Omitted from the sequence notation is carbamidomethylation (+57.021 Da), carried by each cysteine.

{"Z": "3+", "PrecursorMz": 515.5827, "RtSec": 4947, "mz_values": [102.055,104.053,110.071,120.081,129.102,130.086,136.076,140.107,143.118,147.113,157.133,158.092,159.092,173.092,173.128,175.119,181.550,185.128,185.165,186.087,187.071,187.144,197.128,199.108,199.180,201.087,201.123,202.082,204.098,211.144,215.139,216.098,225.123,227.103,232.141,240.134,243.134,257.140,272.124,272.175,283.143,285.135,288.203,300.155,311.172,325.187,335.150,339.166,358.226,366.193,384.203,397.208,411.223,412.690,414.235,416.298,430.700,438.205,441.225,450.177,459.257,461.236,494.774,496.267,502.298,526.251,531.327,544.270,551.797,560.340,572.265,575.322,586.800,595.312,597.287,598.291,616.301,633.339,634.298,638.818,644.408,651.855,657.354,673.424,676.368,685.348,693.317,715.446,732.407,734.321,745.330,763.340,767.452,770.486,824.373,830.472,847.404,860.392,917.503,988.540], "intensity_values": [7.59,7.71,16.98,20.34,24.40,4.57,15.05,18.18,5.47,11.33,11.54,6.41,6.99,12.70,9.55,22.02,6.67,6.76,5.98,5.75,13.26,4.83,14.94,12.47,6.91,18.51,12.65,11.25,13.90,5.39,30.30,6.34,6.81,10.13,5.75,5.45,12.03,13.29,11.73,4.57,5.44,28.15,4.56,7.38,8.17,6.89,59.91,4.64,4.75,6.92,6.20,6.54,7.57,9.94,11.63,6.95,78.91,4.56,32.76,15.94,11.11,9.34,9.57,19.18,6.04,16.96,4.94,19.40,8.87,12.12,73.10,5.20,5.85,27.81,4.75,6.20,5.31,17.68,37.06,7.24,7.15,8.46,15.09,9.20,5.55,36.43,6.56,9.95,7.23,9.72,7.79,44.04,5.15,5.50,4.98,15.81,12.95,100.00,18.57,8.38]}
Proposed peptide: HFVGMLPEK(prop)DCR (0.90)
Mods: propionylation on K9
Molecular formula: C67H105N19O19S2
Calculated monoisotopic mass: 1543.7276 Da
Precursor error: -0.8 ppm
Bonds covered: 10 of 11
Protein's organism: Homo sapiens
Residues whose order the peaks leave open: H1-F2
Annotation: [(175.119, "y1"), (335.150, "y2"), (450.177, "y3"), (634.298, "y4"), (763.340, "y5"), (860.392, "y6"), (430.700, "y6 2+"), (285.135, "b2"), (384.203, "b3"), (441.225, "b4"), (572.265, "b5"), (685.348, "b6"), (158.092, "y1-NH3"), (745.330, "y5-H2O"), (366.193, "b3-H2O"), (597.287, "b10-NH3 2+"), (257.140, "a2"), (544.270, "a5"), (657.354, "a6"), (199.108, "PE-CO internal"), (211.144, "LP internal"), (227.103, "PE internal"), (300.155, "K(prop)D internal"), (411.223, "PEK(prop) internal"), (526.251, "PEK(prop)D internal"), (102.055, "imm(E)"), (104.053, "imm(M)"), (110.071, "imm(H)"), (120.081, "imm(F)")]

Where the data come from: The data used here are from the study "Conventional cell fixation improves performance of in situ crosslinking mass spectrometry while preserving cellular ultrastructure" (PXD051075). Species in the dataset: Escherichia coli and Homo sapiens. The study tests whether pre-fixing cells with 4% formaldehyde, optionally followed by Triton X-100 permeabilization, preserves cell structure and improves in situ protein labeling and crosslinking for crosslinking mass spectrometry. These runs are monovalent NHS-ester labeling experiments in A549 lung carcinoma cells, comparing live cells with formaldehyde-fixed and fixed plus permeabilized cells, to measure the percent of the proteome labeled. The sample: strain: A549; material: cells; treatment: no fixation; dose: 1 mM labeling reagent; time: 30 min labeling; medium: Ham's F-12K with 10% FBS. The protein sample was treated with trypsin for digestion. The instrument in this experiment was Orbitrap Eclipse; ions were fragmented by HCD.